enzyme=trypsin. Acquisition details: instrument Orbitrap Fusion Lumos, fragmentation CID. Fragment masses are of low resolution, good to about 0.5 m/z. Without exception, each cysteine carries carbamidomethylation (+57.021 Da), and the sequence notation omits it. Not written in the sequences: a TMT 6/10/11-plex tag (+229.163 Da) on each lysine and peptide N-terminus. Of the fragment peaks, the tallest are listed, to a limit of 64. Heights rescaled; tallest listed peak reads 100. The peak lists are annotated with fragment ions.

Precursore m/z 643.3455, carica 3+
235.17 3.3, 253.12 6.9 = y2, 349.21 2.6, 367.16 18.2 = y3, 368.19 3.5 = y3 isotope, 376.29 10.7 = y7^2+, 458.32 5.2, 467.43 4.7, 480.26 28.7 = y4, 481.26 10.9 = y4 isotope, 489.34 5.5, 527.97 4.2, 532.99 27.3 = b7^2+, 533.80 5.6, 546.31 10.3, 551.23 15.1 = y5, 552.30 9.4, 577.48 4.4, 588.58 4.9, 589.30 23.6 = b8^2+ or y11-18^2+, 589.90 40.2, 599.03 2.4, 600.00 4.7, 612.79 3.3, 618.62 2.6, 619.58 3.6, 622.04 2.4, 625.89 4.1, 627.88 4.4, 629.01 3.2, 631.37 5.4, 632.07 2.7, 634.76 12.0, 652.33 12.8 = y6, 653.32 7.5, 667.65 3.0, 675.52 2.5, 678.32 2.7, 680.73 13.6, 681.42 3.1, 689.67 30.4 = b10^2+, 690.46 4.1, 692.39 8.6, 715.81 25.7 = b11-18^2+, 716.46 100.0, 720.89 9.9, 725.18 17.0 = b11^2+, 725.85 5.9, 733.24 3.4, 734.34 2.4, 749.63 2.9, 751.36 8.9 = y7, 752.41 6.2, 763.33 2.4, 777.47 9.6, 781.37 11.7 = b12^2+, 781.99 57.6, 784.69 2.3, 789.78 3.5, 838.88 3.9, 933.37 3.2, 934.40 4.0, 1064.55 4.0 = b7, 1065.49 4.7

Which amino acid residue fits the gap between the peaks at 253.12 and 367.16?
The gap equals 114.04 and corresponds to asparagine (N), which has a residue mass of 114.04.

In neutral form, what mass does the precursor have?
1927.015 Da; that is (m/z − 1.00728) times 3.

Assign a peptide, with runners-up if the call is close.
LM(ox)NESLMLVTALNPH
Certainty: strong
Other possibilities: LMNESLM(ox)LVTALNPH (very weak)

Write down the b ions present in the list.
b7, b10, b11 and b12.

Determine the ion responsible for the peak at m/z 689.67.
The peak at m/z 689.67 is the ion b10^2+, which here means the first 10 residues (LMNESLMLVT), charge 2+.

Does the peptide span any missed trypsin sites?
Missed sites: 0.

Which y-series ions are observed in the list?
y2, y3, y4, y5, y6 and y7.